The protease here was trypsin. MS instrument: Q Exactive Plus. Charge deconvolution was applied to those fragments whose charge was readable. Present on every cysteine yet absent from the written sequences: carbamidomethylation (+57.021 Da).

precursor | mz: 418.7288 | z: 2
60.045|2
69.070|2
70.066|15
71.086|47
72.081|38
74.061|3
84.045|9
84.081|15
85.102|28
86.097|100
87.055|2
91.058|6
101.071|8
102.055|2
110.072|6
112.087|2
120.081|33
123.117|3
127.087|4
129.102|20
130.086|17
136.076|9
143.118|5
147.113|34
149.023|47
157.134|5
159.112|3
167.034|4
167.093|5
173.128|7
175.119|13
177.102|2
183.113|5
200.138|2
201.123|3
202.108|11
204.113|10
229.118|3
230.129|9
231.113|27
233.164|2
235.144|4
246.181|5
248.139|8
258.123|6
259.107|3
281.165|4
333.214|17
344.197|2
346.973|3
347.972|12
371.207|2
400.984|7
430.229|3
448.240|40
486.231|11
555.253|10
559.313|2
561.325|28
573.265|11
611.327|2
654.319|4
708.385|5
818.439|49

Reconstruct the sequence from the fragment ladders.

The neutral mass of the precursor (m/z 418.7288, 2+) is 835.443 Da.

Start at 19.018 (water plus a proton) and follow the y series from the C-terminus:
y1 147.113: +128.095 = K
y2 246.181: +99.068 = V
y3 333.214: +87.033 = S
y4 448.240: +115.026 = D
y5 561.325: +113.085 = L/I
y6 708.385: +147.060 = F
MH+ exceeds the last y ion by 128.07, corresponding to Q

Matched peptide: QFIDSVK. Calculated mass: 835.444 Da. The masses do not tell L from I, so that choice is not read from the ladders.

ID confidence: secure
What each peak is: 147.113 y1; 246.181 y2; 333.214 y3; 448.240 y4; 561.325 y5; 281.165 y5++; 708.385 y6; 129.102 y1-H2O; 130.086 y1-NH3; 430.229 y4-H2O; 258.123 b2-H2O; 259.107 b2-NH3; 371.207 b3-H2O; 486.231 b4-H2O; 573.265 b5-H2O; 101.071 a1; 248.139 a2; 201.123 int ID-CO; 229.118 int ID; 60.045 imm. S; 72.081 imm. V; 84.045 imm. Q-NH3; 84.081 imm. K-NH3; 86.097 imm. L/I; 120.081 imm. F